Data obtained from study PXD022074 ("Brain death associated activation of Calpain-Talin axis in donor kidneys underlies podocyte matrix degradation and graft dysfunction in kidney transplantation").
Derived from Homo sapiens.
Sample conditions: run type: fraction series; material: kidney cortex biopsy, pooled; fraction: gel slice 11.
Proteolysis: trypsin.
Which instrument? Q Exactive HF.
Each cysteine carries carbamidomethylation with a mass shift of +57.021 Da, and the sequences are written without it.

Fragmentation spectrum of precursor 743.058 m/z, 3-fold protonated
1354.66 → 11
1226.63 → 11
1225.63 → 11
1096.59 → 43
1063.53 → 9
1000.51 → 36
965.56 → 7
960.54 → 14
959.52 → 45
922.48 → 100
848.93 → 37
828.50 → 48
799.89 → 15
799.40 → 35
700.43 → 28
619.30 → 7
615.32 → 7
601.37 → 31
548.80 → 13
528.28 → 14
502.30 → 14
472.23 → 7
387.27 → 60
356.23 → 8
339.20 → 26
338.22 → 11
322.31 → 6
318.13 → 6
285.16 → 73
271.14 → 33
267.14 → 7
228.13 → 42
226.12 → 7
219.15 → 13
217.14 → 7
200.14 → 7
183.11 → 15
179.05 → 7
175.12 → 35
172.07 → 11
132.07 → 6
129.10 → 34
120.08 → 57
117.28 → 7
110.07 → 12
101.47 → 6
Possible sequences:
1. INGVFVDKEEHMQVVDLVR (prob. 99%)
Modified residues: none; Calculated mass: 2226.1467 Da; Organism: Homo sapiens; Stretches of unproven order: I1-N2, D7-E9, M12-Q13, L17-V18
Explained peaks: 110.07 immonium H; 120.08 immonium F; 172.07 internal NG; 175.12 y1; 200.14 a2; 228.13 b2; 267.14 b3-H2O; 271.14 internal NGV; 285.16 b3; 387.27 y3; 502.30 y4; 548.80 y9^2; 601.37 y5; 700.43 y6; 799.40 y13^2; 848.93 y14^2; 922.48 y15^2; 959.52 y8; 1000.51 y17^2; 1096.59 y9; 1225.63 y10; 1226.63 y10 iso1